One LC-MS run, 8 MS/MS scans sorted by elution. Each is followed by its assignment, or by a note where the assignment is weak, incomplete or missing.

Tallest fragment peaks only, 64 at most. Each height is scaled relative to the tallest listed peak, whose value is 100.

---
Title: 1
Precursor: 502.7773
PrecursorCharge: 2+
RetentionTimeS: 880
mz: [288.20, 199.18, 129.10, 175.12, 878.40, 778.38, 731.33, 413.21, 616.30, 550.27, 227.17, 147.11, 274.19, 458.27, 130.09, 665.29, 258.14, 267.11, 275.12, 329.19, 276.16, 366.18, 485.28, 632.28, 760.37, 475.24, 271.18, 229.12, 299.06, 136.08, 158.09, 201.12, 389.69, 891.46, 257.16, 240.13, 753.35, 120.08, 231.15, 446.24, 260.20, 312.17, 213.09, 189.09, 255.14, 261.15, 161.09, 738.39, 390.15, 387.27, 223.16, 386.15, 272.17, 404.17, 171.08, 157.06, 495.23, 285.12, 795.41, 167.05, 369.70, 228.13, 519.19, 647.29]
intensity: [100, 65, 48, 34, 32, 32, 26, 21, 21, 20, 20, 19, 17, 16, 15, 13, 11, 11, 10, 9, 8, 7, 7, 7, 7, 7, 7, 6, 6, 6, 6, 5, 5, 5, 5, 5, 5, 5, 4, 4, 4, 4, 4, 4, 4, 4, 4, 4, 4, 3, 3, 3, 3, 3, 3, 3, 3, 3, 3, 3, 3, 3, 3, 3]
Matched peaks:
y1	147.11
y2	276.16
y3	413.21
y4	550.27
y5	665.29
y6	778.38
y6++	389.69
y7	891.46
y7++	446.24
b2	227.17
y1-H2O	129.10
y1-NH3	130.09
y2-H2O	258.14
y5-H2O	647.29
y6-H2O	760.37
a2	199.18
internal IDH	366.18
internal HHE-H2O	386.15
internal DHH	390.15
internal HHE	404.17
internal DHHE	519.19
Best match: LIIDHHEK
Confidence: 99%

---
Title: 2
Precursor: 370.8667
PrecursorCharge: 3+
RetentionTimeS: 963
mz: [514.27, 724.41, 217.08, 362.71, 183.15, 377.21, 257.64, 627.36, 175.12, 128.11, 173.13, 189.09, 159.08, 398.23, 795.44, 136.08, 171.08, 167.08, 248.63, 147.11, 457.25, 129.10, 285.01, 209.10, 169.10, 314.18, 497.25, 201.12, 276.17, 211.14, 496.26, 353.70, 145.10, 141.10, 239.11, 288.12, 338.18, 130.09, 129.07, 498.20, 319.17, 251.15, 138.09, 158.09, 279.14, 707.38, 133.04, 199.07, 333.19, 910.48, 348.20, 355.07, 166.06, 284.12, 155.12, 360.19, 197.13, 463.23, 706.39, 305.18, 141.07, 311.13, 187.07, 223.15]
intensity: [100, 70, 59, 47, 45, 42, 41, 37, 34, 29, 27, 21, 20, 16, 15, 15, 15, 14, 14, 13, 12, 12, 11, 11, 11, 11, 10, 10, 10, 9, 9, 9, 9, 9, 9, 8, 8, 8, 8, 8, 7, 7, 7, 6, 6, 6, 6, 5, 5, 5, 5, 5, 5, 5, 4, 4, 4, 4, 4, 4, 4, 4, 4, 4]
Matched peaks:
y1	175.12
y2	276.17
y3	377.21
y4	514.27
y4++	257.64
y5	627.36
y5++	314.18
y6	724.41
y6++	362.71
y7	795.44
y7++	398.23
y8	910.48
b2	201.12
y1-NH3	158.09
y4-H2O	496.26
y4-NH3	497.25
y4-H2O++	248.63
y5-H2O++	305.18
y6-H2O	706.39
y6-NH3	707.38
y6-H2O++	353.70
a2	173.13
internal AP-CO	141.10
internal DA-CO	159.08
internal AP	169.10
internal PI-CO	183.15
internal DA	187.07
internal TD-CO	189.09
internal TD-H2O	199.07
internal PI	211.14
internal TD	217.08
internal IH-CO	223.15
internal HT	239.11
internal IH	251.15
internal DAP	284.12
internal TDA	288.12
internal PIH	348.20
Best match: VTDAPIHTTR
Confidence: 99%

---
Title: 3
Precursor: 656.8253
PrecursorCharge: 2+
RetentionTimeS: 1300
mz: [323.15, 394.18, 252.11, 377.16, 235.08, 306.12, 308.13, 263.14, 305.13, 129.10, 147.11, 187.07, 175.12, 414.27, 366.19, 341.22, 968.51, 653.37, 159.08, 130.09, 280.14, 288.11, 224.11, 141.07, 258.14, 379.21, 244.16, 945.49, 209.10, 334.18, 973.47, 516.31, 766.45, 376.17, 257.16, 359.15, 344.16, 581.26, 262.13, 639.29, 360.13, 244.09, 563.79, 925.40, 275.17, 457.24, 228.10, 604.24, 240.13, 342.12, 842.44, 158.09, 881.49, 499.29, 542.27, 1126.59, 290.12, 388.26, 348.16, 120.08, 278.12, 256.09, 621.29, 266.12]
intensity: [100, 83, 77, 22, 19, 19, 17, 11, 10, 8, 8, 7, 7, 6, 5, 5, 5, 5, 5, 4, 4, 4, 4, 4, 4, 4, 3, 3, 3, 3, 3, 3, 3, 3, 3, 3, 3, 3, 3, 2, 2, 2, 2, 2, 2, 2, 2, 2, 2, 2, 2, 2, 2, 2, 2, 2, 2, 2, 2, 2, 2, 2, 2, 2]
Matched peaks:
y1	147.11
y2	275.17
y3	388.26
y4	516.31
y5	653.37
y6	766.45
y7	881.49
y8	968.51
y10++	563.79
b2	187.07
b3	244.09
b9	925.40
y1-H2O	129.10
y1-NH3	130.09
y2-H2O	257.16
y2-NH3	258.14
y4-NH3	499.29
a2	159.08
Best match: ADGTSDLHQLQK
Confidence: 90%

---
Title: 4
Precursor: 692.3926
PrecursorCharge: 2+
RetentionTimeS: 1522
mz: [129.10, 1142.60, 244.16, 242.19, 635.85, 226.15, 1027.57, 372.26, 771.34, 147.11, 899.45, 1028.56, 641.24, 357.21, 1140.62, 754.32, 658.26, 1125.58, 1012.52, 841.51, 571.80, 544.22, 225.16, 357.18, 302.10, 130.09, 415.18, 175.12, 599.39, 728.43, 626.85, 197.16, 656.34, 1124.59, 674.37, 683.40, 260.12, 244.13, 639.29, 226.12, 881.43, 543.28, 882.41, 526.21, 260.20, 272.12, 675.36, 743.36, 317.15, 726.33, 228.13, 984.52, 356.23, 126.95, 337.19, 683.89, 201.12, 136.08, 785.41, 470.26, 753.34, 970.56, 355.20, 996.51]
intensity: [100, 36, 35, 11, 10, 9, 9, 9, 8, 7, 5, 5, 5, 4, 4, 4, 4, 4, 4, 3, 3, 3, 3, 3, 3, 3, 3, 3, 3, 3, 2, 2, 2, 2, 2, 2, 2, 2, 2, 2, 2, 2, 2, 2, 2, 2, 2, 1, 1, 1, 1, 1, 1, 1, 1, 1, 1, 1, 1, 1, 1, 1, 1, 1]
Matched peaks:
y1	147.11
y8	841.51
y9	970.56
y10	1027.57
b2	244.13
b3	357.21
b5	543.28
y1-H2O	129.10
y1-NH3	130.09
b2-H2O	226.12
prec-H2O++	683.40
prec-NH3++	683.89
Best match: KDIGETTPPVAKK
Confidence: 80%
Runners-up: LKEDVEKNLAPK (confidence 5%)
Another sequence also explains some of the peaks.

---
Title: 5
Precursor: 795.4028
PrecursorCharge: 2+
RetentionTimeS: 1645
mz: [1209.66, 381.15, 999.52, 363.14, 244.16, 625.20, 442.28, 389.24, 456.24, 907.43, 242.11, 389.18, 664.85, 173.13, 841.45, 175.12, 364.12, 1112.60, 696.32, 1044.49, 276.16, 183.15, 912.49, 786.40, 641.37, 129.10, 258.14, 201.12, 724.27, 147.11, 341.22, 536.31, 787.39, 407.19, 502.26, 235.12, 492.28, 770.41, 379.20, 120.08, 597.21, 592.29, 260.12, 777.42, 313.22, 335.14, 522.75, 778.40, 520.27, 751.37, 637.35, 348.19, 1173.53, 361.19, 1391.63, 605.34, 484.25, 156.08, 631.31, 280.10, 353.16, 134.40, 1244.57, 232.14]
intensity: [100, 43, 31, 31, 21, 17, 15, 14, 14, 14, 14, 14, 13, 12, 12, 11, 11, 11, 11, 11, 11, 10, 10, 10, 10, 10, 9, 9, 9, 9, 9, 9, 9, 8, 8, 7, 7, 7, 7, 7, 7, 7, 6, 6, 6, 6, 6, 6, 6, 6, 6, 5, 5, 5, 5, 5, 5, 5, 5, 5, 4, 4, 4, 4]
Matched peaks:
y1	175.12
y2	232.14
y4	442.28
y6	641.37
y7	770.41
y8	841.45
y9	912.49
y10	999.52
y11	1112.60
y12	1209.66
y12++	605.34
b3	381.15
y13-H2O++	664.85
b3-H2O	363.14
b3-NH3	364.12
a3	353.16
prec-H2O++	786.40
internal HP	235.12
Best match: ENHPISAAEAQPIGR
Confidence: 99%
Probable second peptide in the scan: TVFAEHISDEC[Carbamidomethyl]KR/2 at m/z 796.38, with b2 201.12, b3 348.19, y4 592.29, y7 907.43, y8 1044.49, y9 1173.53, y10 1244.57, y11 1391.63

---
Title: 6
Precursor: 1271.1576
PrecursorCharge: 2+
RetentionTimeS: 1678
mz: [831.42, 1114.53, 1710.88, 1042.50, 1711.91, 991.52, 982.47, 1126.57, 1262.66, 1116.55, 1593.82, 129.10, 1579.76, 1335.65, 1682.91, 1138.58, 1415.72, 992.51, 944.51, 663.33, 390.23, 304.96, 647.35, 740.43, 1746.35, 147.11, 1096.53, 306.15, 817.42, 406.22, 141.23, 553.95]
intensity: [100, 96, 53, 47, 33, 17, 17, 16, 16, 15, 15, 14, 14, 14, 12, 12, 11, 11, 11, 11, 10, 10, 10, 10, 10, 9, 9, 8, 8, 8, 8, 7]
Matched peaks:
y1	147.11
y4	406.22
y6	663.33
y8	831.42
y14	1415.72
b6	740.43
b10	1126.57
b16	1710.88
y1-H2O	129.10
Best match: KRPETKPSSDLEASALPAQETASK
Confidence: 90%

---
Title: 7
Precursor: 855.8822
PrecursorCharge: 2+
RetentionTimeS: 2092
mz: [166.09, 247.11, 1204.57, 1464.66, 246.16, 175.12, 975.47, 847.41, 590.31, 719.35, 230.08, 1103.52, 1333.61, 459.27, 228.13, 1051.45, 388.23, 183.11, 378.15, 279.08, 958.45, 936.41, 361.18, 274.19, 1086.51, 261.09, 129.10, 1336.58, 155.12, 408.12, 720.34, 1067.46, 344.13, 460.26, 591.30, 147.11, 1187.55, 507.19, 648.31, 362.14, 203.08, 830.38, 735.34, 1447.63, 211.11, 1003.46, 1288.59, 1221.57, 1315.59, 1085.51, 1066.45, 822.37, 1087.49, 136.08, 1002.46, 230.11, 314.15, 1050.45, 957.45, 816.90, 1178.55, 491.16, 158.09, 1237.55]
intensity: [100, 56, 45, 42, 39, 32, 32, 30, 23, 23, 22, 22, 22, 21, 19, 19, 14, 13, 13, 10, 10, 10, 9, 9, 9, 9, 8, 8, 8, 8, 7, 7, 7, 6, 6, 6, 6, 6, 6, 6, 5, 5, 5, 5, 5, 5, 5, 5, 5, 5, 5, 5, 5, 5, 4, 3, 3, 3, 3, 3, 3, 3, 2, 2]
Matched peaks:
y1	175.12
y2	274.19
y3	388.23
y4	459.27
y5	590.31
y6	719.35
y7	847.41
y8	975.47
y9	1103.52
y10	1204.57
y11	1333.61
y12	1464.66
b2	247.11
b3	378.15
b4	507.19
y1-NH3	158.09
y7-NH3	830.38
y8-H2O	957.45
y8-NH3	958.45
y9-H2O	1085.51
y9-NH3	1086.51
y10-NH3	1187.55
y12-NH3	1447.63
b2-CH4SO	183.11
b3-CH4SO	314.15
internal MA	203.08
internal TQ	230.11
internal ME	261.09
internal M[Oxidation]M	279.08
internal MET-H2O	344.13
internal MET	362.14
internal M[Oxidation]ME	408.12
Best match: VM[Oxidation]METQQQEMANVR
Confidence: 99%

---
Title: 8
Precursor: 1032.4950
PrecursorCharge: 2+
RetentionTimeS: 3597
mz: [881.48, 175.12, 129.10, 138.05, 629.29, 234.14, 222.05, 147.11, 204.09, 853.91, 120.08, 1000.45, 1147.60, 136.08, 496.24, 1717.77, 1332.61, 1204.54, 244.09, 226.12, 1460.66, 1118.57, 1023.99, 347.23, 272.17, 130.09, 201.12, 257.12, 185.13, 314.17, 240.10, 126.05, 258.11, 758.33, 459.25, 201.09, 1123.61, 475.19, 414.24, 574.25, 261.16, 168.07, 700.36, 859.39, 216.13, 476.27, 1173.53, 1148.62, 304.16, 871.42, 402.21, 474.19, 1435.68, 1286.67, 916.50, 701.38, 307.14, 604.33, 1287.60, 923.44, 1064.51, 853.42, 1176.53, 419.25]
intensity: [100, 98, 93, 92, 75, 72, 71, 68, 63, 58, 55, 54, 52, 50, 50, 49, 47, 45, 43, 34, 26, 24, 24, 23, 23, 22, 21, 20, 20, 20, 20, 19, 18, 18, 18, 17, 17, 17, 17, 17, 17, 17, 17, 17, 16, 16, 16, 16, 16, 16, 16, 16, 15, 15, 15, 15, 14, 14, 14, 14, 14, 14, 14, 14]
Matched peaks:
y1	147.11
y2	234.14
y3	347.23
y4	476.27
y5	604.33
y12	1435.68
b5	629.29
b6	758.33
b7	871.42
b8	1000.45
b10	1204.54
b11	1332.61
b12	1460.66
b14	1717.77
b14++	859.39
y1-H2O	129.10
y1-NH3	130.09
y2-H2O	216.13
y4-NH3	459.25
y10-NH3	1176.53
prec-NH3++	1023.99
Imm-F	120.08
Best match: RDEIDELEGFQQQEISK
Confidence: 99%

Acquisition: Species: Mus musculus. Conditions of this sample: material: male germ cells; time: round spermatids; fraction: fraction 1. Digestion: trypsin. Mass spectrometer Q Exactive HF, fragmentation HCD.